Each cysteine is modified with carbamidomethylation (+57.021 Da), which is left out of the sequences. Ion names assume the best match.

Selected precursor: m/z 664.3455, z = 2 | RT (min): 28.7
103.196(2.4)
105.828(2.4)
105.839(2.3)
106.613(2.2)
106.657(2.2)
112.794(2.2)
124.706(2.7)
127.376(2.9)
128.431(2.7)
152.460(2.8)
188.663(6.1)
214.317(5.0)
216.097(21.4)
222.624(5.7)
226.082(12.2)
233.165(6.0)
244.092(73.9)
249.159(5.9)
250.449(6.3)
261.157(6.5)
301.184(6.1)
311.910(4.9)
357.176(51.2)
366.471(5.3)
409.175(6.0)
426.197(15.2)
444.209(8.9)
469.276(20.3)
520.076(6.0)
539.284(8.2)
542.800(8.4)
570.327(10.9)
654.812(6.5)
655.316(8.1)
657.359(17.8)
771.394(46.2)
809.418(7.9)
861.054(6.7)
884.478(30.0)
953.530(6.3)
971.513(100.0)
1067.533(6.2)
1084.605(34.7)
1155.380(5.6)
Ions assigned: 301.184 = y3, 469.276 = y5, 570.327 = y6, 657.359 = y7, 771.394 = y8, 884.478 = y9, 971.513 = y10, 1084.605 = y11, 542.800 = y11++, 244.092 = b2, 357.176 = b3, 444.209 = b4, 226.082 = b2-H2O, 426.197 = b4-H2O, 539.284 = b5-H2O, 216.097 = a2
Best hit: NEISINSTPAGPK, probability 0.99
PTMs: none | Formula: C56H94N16O21 | Share of listed intensity explained: 77% | Backbone bonds with an ion: 8 of 12 | Precursor neutral mass: 1326.676 Da | Stretches of unproven order: N1-E2, P9-A10, G11-K13

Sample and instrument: The sample: run type: standard. Method used for fragmentation: HCD. The peptides are synthetic standards.